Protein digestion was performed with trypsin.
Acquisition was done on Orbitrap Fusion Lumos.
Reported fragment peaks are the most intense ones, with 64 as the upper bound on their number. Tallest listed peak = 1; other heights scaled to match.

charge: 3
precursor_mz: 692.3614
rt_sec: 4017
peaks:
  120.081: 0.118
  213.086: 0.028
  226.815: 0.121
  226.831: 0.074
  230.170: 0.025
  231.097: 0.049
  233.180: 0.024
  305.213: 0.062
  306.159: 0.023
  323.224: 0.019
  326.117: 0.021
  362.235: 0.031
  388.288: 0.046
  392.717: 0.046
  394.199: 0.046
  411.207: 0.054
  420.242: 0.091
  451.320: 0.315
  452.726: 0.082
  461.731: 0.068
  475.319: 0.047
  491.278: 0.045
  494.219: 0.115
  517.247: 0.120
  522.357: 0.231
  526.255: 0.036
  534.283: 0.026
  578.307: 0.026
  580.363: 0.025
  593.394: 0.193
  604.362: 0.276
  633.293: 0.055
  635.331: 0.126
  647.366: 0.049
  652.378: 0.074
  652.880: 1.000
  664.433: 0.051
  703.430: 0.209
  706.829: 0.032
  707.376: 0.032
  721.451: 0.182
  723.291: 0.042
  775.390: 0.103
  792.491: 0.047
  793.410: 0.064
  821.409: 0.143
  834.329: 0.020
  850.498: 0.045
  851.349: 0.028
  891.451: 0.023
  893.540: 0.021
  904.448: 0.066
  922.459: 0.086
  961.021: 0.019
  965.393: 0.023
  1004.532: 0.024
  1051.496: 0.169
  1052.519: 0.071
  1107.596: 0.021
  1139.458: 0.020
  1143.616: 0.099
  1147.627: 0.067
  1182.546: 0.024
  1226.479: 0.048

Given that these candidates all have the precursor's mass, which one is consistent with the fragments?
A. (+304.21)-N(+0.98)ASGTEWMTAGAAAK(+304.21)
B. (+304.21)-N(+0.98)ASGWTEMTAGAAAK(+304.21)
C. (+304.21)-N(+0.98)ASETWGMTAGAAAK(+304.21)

Answer B: (+304.21)-N(+0.98)ASGWTEMTAGAAAK(+304.21).

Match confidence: very high
Peaks accounted for: 305.213 [whole tag], 420.242 [b1], 451.320 [y1], 491.278 [b2], 522.357 [y2], 578.307 [b3], 593.394 [y3], 635.331 [b4], 664.433 [y4], 721.451 [y5], 792.491 [y6], 793.410 [a5], 821.409 [b5], 893.540 [y7], 904.448 [b6-18], 922.459 [b6], 1051.496 [b7], 1182.546 [b8]